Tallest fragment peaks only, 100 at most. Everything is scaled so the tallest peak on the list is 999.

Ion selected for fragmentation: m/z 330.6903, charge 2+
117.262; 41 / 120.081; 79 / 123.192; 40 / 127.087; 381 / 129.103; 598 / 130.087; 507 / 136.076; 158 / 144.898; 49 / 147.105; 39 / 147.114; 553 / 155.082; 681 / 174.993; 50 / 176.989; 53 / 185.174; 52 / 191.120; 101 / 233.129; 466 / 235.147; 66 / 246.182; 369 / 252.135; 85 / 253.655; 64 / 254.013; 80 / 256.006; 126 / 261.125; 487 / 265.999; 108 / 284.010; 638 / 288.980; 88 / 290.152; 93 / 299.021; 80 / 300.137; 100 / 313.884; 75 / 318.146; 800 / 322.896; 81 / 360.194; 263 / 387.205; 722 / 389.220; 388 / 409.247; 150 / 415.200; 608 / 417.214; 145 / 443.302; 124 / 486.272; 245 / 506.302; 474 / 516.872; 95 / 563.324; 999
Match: PGPYVK - very high, 98%
Mass error: +2.7 ppm
Backbone bonds with an ion: 5 of 5
Neutral mass: 659.366 Da
Residues whose order the peaks leave open: none
Fragment assignments: 147.114 -> y1 | 246.182 -> y2 | 409.247 -> y3 | 506.302 -> y4 | 253.655 -> y4++ | 563.324 -> y5 | 155.082 -> b2 | 252.135 -> b3 | 415.200 -> b4 | 129.103 -> y1-H2O | 130.087 -> y1-NH3 | 127.087 -> a2 | 387.205 -> a4 | 233.129 -> internal PY-CO | 261.125 -> internal PY | 318.146 -> internal GPY | 360.194 -> internal PYV | 417.214 -> internal GPYV | 136.076 -> Imm-Y

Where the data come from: The sample was sourced from Homo sapiens. The digestion used trypsin. Fragmentation mode: HCD.